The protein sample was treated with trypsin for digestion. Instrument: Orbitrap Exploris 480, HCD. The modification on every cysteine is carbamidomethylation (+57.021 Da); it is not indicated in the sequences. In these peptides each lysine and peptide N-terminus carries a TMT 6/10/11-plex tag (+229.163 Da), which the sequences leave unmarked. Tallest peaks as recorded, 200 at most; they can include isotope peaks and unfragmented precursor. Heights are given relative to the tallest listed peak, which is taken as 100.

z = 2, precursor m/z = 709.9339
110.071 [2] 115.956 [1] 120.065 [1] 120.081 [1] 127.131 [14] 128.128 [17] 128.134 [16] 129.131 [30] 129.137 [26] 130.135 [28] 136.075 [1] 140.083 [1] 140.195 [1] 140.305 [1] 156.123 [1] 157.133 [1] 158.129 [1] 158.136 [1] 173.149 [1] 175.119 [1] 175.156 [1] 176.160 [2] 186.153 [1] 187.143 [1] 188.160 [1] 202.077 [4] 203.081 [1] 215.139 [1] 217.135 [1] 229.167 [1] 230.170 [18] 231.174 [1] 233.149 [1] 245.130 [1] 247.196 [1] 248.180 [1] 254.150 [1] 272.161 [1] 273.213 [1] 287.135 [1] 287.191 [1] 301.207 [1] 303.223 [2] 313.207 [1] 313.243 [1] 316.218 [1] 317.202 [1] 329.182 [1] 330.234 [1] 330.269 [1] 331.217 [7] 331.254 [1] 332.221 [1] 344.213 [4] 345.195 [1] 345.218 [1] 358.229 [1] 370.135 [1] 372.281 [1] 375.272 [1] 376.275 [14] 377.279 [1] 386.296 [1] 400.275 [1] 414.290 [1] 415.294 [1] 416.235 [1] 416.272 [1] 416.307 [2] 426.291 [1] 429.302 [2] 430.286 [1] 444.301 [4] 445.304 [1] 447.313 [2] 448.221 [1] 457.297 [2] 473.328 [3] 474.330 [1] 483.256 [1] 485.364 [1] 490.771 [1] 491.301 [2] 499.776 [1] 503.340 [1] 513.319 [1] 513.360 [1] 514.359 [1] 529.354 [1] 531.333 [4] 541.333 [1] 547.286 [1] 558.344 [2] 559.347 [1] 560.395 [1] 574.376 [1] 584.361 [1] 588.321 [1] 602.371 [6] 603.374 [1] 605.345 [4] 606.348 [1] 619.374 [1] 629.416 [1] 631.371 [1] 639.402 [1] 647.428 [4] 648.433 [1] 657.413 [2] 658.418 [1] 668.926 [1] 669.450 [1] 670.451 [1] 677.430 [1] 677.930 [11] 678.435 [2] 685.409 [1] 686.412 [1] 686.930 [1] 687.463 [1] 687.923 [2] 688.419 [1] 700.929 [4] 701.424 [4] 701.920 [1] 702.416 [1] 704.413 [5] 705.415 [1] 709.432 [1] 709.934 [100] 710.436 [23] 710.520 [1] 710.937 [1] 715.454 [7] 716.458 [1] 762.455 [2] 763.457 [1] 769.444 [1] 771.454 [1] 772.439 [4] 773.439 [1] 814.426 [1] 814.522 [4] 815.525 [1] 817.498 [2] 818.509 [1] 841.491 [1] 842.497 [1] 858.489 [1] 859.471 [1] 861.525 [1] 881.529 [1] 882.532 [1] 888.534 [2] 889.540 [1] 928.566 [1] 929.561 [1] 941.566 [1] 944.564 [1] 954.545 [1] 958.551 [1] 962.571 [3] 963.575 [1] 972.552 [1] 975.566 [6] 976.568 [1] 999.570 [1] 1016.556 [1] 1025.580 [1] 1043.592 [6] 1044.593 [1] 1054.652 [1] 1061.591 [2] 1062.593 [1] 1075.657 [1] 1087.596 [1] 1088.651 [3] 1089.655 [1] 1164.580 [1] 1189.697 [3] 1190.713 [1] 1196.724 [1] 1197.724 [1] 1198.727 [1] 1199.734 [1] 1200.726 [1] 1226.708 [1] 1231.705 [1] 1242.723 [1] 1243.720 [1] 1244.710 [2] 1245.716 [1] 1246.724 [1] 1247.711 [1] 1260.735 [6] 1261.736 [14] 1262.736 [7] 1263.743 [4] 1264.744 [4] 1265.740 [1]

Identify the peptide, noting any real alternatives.
TISAIVNDK [0.99]

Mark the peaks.
- precursor++, 709.934
- reporter, 129.131
- reporter, 130.135
- reporter, 129.137
- precursor++ 13C, 710.436
- cleaved tag, 230.170
- reporter, 128.128
- reporter, 128.134
- reporter, 127.131
- y1, 376.275
- b1, 331.217
- b5, 715.454
- b4, 602.371
- b8, 1043.592
- y7, 975.566
- y4, 704.413
- y3, 605.345
- precursor-NH3++, 701.424
- b2, 444.301
- b3, 531.333
- precursor-H2O++, 700.929
- b6, 814.522
- y8, 1088.651
- y5, 817.498
- y6, 888.534
- a1, 303.223
- y2, 491.301
- a2, 416.307
- b7, 928.566
- b8 13C, 1044.593
- a4, 574.376
- b4-H2O, 584.361
- a5, 687.463
- cleaved tag 13C, 231.174
- y1 13C, 377.279
- y7 13C, 976.568
- b5 13C, 716.458
- precursor-NH3++ 13C, 701.920
- y4 13C, 705.415
- b4 13C, 603.374
- b2-H2O, 426.291
- a3, 503.340
- b1 13C, 332.221
- precursor++ 13C2, 710.937
- precursor-NH3++ 13C2, 702.416
- b6 13C, 815.525
- y8 13C, 1089.655
- b8-H2O, 1025.580
- y3 13C, 606.348
- b2 13C, 445.304
- b3-H2O, 513.319
- y3-NH3, 588.321
- int. ISA, 272.161
- y6 13C, 889.540
- b7 13C, 929.561
- int. ISA-H2O, 254.150

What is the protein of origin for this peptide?
Threonine--tRNA ligase (thrS, A0A411DN11, Chryseobacterium indologenes), residues 35 to 43.

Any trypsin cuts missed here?
Missed sites: 0.

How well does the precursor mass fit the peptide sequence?
Expected m/z 709.9346; deviation -1.0 ppm.